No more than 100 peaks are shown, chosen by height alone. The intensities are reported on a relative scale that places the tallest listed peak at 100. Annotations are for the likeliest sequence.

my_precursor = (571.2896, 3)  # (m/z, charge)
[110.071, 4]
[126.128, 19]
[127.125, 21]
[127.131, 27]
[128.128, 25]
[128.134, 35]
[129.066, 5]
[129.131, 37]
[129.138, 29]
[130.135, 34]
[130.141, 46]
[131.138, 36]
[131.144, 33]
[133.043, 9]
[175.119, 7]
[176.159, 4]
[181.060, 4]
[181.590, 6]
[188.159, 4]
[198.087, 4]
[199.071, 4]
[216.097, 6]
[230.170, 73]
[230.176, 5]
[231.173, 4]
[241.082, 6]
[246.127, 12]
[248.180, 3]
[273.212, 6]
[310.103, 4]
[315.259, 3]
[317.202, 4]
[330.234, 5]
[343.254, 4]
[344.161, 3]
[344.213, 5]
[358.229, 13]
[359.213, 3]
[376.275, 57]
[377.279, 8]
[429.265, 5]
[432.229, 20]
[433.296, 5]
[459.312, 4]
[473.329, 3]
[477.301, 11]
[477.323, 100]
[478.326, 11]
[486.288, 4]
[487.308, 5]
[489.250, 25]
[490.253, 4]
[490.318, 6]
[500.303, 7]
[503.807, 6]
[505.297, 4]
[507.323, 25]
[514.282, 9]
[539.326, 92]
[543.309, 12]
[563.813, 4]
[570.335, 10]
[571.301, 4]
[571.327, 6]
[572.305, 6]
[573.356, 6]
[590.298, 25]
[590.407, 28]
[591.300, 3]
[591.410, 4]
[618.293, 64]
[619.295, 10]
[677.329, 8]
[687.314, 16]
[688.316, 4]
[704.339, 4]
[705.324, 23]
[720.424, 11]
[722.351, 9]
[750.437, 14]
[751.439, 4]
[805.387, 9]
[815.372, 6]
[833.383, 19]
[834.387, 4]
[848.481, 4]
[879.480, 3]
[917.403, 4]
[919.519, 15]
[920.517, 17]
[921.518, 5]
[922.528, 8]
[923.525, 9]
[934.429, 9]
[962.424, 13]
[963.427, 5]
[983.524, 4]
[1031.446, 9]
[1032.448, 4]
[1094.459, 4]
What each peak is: 126.128 -> reporter; 127.125 -> reporter; 127.131 -> reporter; 128.128 -> reporter; 128.134 -> reporter; 129.131 -> reporter; 129.138 -> reporter; 130.135 -> reporter; 130.141 -> reporter; 131.138 -> reporter; 131.144 -> reporter; 133.043 -> imm. C(cam); 230.170 -> intact tag; 231.173 -> intact tag iso1; 317.202 -> b1; 376.275 -> y1; 377.279 -> y1 iso1; 432.229 -> b2; 459.312 -> y2-H2O; 477.323 -> y2; 478.326 -> y2 iso1; 489.250 -> b3; 490.253 -> b3 iso1; 590.298 -> a4; 590.407 -> y3; 591.300 -> a4 iso1; 591.410 -> y3 iso1; 618.293 -> b4; 619.295 -> b4 iso1; 677.329 -> a5; 687.314 -> b5-H2O; 688.316 -> b5-H2O iso1; 705.324 -> b5; 750.437 -> y4; 751.439 -> y4 iso1; 805.387 -> a6; 815.372 -> b6-H2O; 833.383 -> b6; 834.387 -> b6 iso1; 879.480 -> y5; 934.429 -> a7; 962.424 -> b7; 963.427 -> b7 iso1
Peptide: (tmt)-SDGESQEC(cam)ITK(tmt)
Probability correct: 0.99
Elemental formula: C64[13C]8H120N16[15N]2O27S
Mass error: -1.8 ppm
Matched intensity: 67%
Measured neutral mass: 1710.847 Da

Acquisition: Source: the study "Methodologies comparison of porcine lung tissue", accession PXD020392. The sample originates from Sus scrofa domesticus. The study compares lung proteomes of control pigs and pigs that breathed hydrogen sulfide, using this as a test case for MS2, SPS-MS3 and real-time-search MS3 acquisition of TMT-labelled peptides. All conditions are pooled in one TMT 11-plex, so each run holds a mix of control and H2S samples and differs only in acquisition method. Experimental condition: material: lung tissue; tmt mix: control and hydrogen sulfide inhalation lung samples; fraction: fraction 4. Digestion protease: trypsin. Run on Orbitrap Fusion Lumos, fragmented with HCD.